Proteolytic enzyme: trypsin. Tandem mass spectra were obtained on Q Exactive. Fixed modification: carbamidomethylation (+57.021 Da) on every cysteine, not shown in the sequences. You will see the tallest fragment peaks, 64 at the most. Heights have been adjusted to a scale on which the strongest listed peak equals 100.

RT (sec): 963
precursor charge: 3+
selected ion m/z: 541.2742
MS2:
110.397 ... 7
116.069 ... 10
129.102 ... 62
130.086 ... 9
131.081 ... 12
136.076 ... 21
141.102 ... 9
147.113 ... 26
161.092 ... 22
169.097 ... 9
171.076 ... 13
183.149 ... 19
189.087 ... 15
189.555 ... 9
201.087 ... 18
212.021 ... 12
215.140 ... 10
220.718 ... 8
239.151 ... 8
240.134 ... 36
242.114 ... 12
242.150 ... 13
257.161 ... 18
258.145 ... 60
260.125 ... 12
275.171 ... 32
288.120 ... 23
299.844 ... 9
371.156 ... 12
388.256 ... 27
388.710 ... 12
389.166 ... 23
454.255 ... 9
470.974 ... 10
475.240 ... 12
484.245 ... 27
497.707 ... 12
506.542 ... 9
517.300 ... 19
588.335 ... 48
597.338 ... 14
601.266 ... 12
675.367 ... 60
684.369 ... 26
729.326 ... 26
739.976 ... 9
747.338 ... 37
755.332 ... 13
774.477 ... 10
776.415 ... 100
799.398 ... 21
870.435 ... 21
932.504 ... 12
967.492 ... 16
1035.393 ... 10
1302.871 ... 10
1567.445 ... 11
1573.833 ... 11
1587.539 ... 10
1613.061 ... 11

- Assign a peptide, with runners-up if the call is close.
  EKMETAGVTSAEIQK, 99%

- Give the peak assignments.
  129.102 = y1-H2O; 130.086 = y1-NH3; 147.113 = y1; 161.092 = internal TS-CO; 171.076 = internal TS-H2O; 189.087 = internal TS; 201.087 = internal AE; 240.134 = b2-H2O; 242.114 = internal TSA-H2O; 242.150 = internal IQ; 257.161 = y2-H2O; 258.145 = b2; 260.125 = internal TSA; 275.171 = y2; 288.120 = internal SAE; 388.256 = y3; 388.710 = y7 2+; 389.166 = internal TSAE; 517.300 = y4; 588.335 = y5; 601.266 = b5-H2O; 675.367 = y6; 729.326 = b7-H2O; 747.338 = b7; 776.415 = y7; 932.504 = y9

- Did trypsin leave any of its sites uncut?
  Cleavage was missed after K2, for a total of 1.

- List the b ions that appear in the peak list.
  b2 and b7.